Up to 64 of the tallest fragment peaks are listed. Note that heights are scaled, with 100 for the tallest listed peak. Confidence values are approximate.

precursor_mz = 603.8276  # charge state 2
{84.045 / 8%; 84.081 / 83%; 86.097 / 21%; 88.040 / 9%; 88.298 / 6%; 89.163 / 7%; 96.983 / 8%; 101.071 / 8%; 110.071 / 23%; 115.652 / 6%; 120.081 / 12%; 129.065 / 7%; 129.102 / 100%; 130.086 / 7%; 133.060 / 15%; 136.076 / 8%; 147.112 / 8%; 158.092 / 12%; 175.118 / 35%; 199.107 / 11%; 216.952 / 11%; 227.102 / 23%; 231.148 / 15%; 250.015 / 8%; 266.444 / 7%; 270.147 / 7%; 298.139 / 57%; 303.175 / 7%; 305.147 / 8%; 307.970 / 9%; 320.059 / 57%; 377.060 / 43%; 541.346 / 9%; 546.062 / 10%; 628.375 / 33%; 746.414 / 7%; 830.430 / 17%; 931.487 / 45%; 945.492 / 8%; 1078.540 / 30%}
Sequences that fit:
1. KFTSDSPVVAR - 99%
Modified residues: none
Elemental formula: C53H87N15O17
Calculated monoisotopic mass: 1205.6404 Da
Explained intensity: 35%
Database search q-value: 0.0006
From protein: RCG35999, isoform CRA_b (Smtn, A6IKC2)
Protein's organism: Rattus norvegicus
Neutral mass: 1205.641 Da
Order not shown by the fragments: S4-D5, P7-A10
Peak assignments: {"imm. K-NH3": 84.081, "imm. D": 88.040, "imm. F": 120.081, "y1-NH3": 158.092, "y1": 175.118, "y5": 541.346, "y6": 628.375, "y8": 830.430, "y9": 931.487, "y10": 1078.540}

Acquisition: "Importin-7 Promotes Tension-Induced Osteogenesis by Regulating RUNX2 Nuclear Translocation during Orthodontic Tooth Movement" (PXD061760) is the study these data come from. Sampled organism(s): Rattus norvegicus. Sample details: material: bone marrow mesenchymal stem cells (lysate); pull-down: anti-IPO7 antibody; extract: immunoprecipitate. For digestion, trypsin was used. Spectra were acquired on Q Exactive. Multiply charged fragments may be listed at their singly charged m/z, since the data were charge-deconvoluted.